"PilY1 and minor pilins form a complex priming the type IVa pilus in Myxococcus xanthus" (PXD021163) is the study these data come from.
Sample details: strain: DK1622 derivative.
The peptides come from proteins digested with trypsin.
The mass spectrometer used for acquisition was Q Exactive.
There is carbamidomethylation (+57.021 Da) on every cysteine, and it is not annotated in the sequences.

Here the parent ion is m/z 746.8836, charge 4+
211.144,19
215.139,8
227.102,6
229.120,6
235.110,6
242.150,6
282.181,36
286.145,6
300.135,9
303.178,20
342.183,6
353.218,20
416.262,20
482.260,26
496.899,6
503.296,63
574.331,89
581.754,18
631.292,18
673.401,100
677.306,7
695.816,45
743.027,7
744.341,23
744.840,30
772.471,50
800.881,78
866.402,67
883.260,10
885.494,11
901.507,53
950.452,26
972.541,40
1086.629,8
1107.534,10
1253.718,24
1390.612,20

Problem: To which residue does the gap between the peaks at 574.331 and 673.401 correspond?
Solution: With a residue mass of 99.068, valine (V) matches the gap of 99.070.

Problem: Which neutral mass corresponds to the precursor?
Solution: Evaluating 4 × (m/z − 1.00728) gives 2983.505 Da.

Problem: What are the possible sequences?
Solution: MPAPHAFHSADVEPLMPALAEVVASLQR
Assignment confidence: 0.99

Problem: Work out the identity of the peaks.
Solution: 303.178 y2 +QR | 416.262 y3 +L | 503.296 y4 +S | 574.331 y5 +A | 673.401 y6 +V | 772.471 y7 +V | 901.507 y8 +E | 972.541 y9 +A | 1253.718 y12 +PAL | 300.135 b3 +MPA | 581.754 b11 2+ | 631.292 b12 2+ +V | 1390.612 b13 +E | 695.816 b13 2+ | 744.341 b14 2+ +P | 800.881 b15 2+ +L | 866.402 b16 2+ +M | 950.452 b18 2+ +PA | 211.144 PL internal | 227.102 EP internal | 229.120 VE internal | 242.150 LQ internal | 282.181 PAL internal | 342.183 PLM internal | 353.218 PALA internal | 482.260 PALAE internal | 744.840 b14 2+ iso1

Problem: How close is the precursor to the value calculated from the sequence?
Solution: Calculated m/z: 746.8835; error: +0.2 ppm.

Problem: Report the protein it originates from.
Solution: Non-ribosomal peptide synthetase/polyketide synthase (MXAN_3779, Q1D5W2), residues 7140 to 7167.

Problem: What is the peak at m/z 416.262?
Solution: It is y3 at m/z 416.262: the last 3 residues (LQR), charge 1+.